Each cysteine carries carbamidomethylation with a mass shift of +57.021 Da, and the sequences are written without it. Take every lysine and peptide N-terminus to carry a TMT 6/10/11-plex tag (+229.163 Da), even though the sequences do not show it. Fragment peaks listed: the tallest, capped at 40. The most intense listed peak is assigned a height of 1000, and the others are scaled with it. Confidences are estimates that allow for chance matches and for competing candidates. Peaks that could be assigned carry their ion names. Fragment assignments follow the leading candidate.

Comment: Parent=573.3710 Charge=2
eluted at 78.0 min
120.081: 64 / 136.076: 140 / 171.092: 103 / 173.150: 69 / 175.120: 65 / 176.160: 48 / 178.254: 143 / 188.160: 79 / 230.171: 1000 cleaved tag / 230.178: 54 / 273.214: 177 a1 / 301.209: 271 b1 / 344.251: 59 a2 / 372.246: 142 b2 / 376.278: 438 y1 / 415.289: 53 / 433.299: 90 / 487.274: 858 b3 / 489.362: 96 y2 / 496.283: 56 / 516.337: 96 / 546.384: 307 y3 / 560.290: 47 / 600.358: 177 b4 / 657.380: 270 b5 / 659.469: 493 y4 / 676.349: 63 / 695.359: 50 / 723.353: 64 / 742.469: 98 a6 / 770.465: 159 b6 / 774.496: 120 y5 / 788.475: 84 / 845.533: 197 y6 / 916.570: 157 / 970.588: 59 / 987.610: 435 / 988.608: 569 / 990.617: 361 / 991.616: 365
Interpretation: AADLGLK
Certainty: 0.99
PTMs: only the fixed ones | Precursor mass error: +4.6 ppm | Intensity explained: 59% | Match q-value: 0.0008 | Source protein: Serine-type D-Ala-D-Ala carboxypeptidase (Dhaf_2745, B8FWF9) | Position in protein: 149-155 | Species: Desulfitobacterium hafniense

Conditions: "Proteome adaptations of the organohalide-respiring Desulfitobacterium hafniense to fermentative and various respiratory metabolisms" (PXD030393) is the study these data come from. Sampled organism(s): Desulfitobacterium hafniense DCB-2. Recorded for this sample: strain: DCB-2; material: cells; extract: OFF-Gel peptide fraction; fraction: 06. Cleavage enzyme: trypsin. Acquisition: HCD on Orbitrap Fusion Lumos.